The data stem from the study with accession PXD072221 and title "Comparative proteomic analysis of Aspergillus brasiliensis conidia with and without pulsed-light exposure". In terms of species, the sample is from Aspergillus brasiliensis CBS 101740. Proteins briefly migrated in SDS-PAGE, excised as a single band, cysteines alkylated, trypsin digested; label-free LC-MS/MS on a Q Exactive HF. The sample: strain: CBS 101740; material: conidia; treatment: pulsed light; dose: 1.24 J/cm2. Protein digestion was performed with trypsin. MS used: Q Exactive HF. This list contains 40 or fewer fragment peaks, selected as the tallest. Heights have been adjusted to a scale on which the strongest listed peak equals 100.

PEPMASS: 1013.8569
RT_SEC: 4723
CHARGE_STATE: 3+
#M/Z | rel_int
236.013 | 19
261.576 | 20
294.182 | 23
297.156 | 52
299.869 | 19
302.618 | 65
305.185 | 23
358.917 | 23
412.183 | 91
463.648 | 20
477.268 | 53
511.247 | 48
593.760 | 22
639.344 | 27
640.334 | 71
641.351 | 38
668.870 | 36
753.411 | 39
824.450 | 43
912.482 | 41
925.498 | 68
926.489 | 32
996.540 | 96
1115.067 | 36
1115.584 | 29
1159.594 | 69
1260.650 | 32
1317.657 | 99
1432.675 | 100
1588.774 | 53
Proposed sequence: ATPAQDVKPPVSLFGVDGTYATALYTASAK
Estimated confidence: 90%
Modified residues: none
Formula: C138H215N33O44
Precursor mass error: -3.7 ppm
Intensity explained: 74%
Bonds covered: 13 of 29
Organism: Aspergillus brasiliensis
Identified fragments:
294.182 internal PPV
297.156 internal PAQ
305.185 y3+
412.183 internal PAQD
477.268 y5+
511.247 internal PAQDV
639.344 internal PAQDVK
640.334 y6+
753.411 y7+
824.450 y8+
925.498 y9+
996.540 y10+
1115.067 y22++
1159.594 y11+
1260.650 y12+
1317.657 y13+
1432.675 y14+
1588.774 y16+